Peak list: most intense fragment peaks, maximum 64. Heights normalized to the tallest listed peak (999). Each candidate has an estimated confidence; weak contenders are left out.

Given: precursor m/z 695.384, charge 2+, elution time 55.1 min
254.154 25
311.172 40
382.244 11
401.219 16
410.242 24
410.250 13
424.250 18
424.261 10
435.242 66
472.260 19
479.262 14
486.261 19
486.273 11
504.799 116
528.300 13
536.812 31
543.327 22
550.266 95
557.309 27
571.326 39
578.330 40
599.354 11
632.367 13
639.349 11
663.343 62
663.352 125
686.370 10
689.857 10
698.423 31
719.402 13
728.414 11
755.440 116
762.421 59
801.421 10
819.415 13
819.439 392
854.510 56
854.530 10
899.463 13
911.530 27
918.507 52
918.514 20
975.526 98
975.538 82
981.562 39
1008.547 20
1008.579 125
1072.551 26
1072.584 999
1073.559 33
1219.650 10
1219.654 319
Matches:
1. VAFPGVGVLDM[Oxidation]LR 99%
Intensity explained: 71%; Bond coverage: 9 of 12; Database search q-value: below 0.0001; Measured neutral mass: 1388.753 Da
Assignments:
254.154 25 ?
311.172 40 internal PGVG
382.244 11 ?
401.219 16 y7-H2O 2+
410.242 24 internal PGVGV
410.250 13 ?
424.250 18 ?
424.261 10 ?
435.242 66 y3
472.260 19 b5
479.262 14 y9-H2O 2+
486.261 19 ?
486.273 11 ?
504.799 116 ?
528.300 13 ?
536.812 31 ?
543.327 22 a6
550.266 95 y4
557.309 27 ?
571.326 39 b6
578.330 40 ?
599.354 11 y5-CH4SO
632.367 13 ?
639.349 11 ?
663.343 62 ?
663.352 125 y5
686.370 10 precursor-H2O 2+
689.857 10 ?
698.423 31 y6-CH4SO
719.402 13 ?
728.414 11 ?
755.440 116 y7-CH4SO
762.421 59 y6
801.421 10 y7-H2O
819.415 13 ?
819.439 392 y7
854.510 56 y8-CH4SO
854.530 10 ?
899.463 13 ?
911.530 27 y9-CH4SO
918.507 52 y8
918.514 20 ?
975.526 98 y9
975.538 82 ?
981.562 39 ?
1008.547 20 ?
1008.579 125 y10-CH4SO
1072.551 26 ?
1072.584 999 y10
1073.559 33 ?
1219.650 10 y11
1219.654 319 ?

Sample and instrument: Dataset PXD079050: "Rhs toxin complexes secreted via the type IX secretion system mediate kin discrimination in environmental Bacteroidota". This sample is of Chryseobacterium nematophagum origin. Sample details: material: culture supernatant (secreted proteins); time: overnight culture; extract: TCA precipitation. Peptides were generated by digestion with trypsin. Measured on timsTOF HT.